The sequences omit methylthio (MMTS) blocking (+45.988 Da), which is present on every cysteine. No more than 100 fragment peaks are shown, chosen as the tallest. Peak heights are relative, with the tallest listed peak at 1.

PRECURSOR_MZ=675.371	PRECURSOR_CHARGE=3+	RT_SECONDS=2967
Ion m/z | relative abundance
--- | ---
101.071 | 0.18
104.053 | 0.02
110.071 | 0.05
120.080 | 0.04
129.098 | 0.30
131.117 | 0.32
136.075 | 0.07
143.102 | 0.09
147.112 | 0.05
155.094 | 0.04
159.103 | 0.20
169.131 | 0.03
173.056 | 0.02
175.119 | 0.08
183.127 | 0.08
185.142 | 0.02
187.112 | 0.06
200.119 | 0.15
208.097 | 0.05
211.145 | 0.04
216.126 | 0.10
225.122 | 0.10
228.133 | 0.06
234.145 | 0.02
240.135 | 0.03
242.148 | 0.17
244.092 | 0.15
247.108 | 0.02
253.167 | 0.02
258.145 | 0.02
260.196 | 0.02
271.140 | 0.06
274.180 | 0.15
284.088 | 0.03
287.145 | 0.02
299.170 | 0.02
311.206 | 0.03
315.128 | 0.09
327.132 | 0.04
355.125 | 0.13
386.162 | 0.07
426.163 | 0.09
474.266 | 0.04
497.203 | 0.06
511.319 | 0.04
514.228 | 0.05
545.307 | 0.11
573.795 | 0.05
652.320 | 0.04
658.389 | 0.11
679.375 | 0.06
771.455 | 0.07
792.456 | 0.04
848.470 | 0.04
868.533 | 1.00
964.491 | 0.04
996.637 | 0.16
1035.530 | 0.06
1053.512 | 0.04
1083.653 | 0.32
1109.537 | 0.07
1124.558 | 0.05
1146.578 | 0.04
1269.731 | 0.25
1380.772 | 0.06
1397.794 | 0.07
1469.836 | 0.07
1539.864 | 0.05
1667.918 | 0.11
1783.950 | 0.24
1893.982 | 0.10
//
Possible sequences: {"LQDGAAAQWSKPLLAAEVR": "99%"}
Elemental formula: C90H146N26O27 | Calculated mass: 2023.0851 Da | Intensity explained: 48% | Bond coverage: 12 of 18 | Source protein: Vitellogenin (EOD39_12989, A0A662YPP2) | Protein positions: 768-786
Ions assigned:
- 868.533: y8
- 1083.653: y10
- 1269.731: y11
- 101.071: imm. Q
- 242.148: b2
- 996.637: y9
- 244.092: internal-QD
- 658.389: y6
- 1667.918: y16
- 545.307: y5
- 225.122: b2-NH3
- 1893.982: y18-NH3
- 315.128: internal-DGAA
- 175.119: y1
- 1397.794: y12
- 271.140: internal-AAQ
- 1380.772: y12-NH3
- 1539.864: y14
- 474.266: y4
- 211.145: internal-PL
- 173.056: internal-DG

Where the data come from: The material is from Acipenser baerii. Peptides were generated by digestion with trypsin. Instrument used: Orbitrap Exploris 480.